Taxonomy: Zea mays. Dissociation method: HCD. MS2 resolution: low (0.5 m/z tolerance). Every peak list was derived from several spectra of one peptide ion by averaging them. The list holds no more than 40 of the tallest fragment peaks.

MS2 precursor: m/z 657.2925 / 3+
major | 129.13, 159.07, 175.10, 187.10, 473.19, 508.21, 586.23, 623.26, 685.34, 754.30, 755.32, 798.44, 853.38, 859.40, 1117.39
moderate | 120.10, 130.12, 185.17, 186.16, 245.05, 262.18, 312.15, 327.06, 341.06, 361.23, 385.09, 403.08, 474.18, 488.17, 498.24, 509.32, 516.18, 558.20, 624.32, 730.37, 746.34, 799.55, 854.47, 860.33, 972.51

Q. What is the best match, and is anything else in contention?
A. ADGKPGMSDEEVMDFVSR, 99%

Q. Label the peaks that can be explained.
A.
| m/z | ion |
|---|---|
| 120.10 | immonium F |
| 159.07 | a2 |
| 175.10 | y1 |
| 187.10 | b2 |
| 245.05 | y2-NH3 |
| 262.18 | y2 |
| 312.15 | y5²⁺ |
| 361.23 | y3 |
| 498.24 | a6 |
| 508.21 | y4 |
| 509.32 | y4 isotope |
| 623.26 | y5 |
| 624.32 | y5 isotope |
| 754.30 | y6 |
| 755.32 | y6 isotope |
| 853.38 | y7 |
| 854.47 | y7 isotope |
| 859.40 | b9 |
| 1117.39 | b11 |